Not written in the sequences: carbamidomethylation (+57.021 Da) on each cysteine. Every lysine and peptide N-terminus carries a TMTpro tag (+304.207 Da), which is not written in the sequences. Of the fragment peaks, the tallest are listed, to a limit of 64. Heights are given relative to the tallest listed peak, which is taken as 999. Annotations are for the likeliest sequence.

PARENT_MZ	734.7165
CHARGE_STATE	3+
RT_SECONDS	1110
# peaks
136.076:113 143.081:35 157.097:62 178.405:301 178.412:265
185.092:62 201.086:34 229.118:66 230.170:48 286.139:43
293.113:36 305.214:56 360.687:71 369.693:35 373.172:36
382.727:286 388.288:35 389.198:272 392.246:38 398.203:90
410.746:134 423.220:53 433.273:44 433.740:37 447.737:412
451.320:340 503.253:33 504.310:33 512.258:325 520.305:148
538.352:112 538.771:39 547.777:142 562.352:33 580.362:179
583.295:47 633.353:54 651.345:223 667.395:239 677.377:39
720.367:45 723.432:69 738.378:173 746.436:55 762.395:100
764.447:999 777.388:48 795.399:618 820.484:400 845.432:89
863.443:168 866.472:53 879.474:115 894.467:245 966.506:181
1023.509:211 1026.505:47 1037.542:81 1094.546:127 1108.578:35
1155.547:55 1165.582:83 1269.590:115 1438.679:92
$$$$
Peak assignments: 451.320 -> y1 +K, 580.362 -> y2 +E, 667.395 -> y3 +S, 764.447 -> y4 +P, 382.727 -> y4^2+, 879.474 -> y5 +D, 966.506 -> y6 +S, 1037.542 -> y7 +A, 1108.578 -> y8 +A, 392.246 -> b1 +S, 520.305 -> b2 +Q, 651.345 -> b3 +M, 738.378 -> b4 +S, 795.399 -> b5 +G, 894.467 -> b6 +V, 1023.509 -> b7 +E, 1094.546 -> b8 +A, 1165.582 -> b9 +A, 1438.679 -> b12 +ASD, 562.352 -> y2-H2O, 746.436 -> y4-H2O, 720.367 -> b4-H2O, 777.388 -> b5-H2O, 866.472 -> a6, 143.081 -> internal AA, 157.097 -> internal GV, 185.092 -> internal PS, 201.086 -> internal EA, 229.118 -> internal VE, 286.139 -> internal GVE, 373.172 -> internal SGVE, 305.214 -> tag ion
First choice: SQMSGVEAAASDPSEK
How sure: highly likely
Alternative assignments: none
PTMs: only the fixed ones
Molecular formula: C79[13C]14H154N20[15N]4O34S
Theoretical neutral mass: 2201.1131 Da
Precursor error: +6.6 ppm
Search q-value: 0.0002
From protein: FK506-binding protein 15 (FKBP15, Q5T1M5)
Precursor neutral mass: 2201.128 Da
Residues whose order the peaks leave open: none

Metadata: Organism(s): Homo sapiens. Recorded for this sample: strain: HCT116; material: cell lysate; extract: soluble fraction after 48-58 °C heat gradient; multiplexed treatments: water control, O-acetyl-ADP-ribose, ADP-ribose, nicotinamide, NAD, AMP (1 mM each). Digestion: trypsin. The measurements used Orbitrap Fusion Lumos as the mass spectrometer and HCD for fragmentation.